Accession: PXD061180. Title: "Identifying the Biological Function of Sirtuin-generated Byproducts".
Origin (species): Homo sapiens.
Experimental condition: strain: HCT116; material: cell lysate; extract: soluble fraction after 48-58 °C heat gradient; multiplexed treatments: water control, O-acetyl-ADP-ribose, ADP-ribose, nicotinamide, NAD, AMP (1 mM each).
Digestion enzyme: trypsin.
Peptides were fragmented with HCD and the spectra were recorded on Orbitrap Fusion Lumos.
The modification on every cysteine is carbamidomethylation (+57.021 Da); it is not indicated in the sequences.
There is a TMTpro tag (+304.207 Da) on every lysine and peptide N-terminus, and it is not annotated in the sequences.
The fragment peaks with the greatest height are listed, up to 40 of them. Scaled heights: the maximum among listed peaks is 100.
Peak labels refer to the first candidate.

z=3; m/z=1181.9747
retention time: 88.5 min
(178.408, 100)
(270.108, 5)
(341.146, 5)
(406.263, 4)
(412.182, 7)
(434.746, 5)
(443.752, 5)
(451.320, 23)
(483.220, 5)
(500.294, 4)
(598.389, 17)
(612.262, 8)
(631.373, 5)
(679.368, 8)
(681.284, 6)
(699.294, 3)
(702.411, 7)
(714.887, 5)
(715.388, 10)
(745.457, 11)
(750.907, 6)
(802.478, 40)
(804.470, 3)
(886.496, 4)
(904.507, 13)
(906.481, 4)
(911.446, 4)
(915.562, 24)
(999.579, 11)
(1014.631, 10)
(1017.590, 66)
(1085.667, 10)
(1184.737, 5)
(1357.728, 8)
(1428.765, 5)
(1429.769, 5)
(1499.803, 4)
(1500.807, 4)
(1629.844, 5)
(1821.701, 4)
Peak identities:
mz,ion
451.320,y1 +K
598.389,y2 +F
745.457,y3 +F
802.478,y4 +G
915.562,y5 +I
1014.631,y6 +V
1085.667,y7 +A
1184.737,y8 +V
406.263,b1 +T
631.373,b4 +GPA
702.411,b5 +A
904.507,b7 +TT
1017.590,b8 +L
1357.728,b12
1428.765,b13 +A
1499.803,b14 +A
886.496,b7-18
999.579,b8-18
270.108,int(PDG)
341.146,int(PDGA)
412.182,int(PDGAA)
483.220,int(PDGAAA)
1429.769,b13 iso1
1500.807,b14 iso1
Rank 1: TGPAATTLPDGAAAESLVESSEVAVIGFFK [99%]
Calculated mass: 3542.9005 Da | Mass error: +0.5 ppm | Intensity explained: 62% | Bonds covered: 16 of 29 | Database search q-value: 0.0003 | Measured neutral mass: 3542.902 Da | Residues whose order the peaks leave open: G2-A4, P9-A12, E15-E22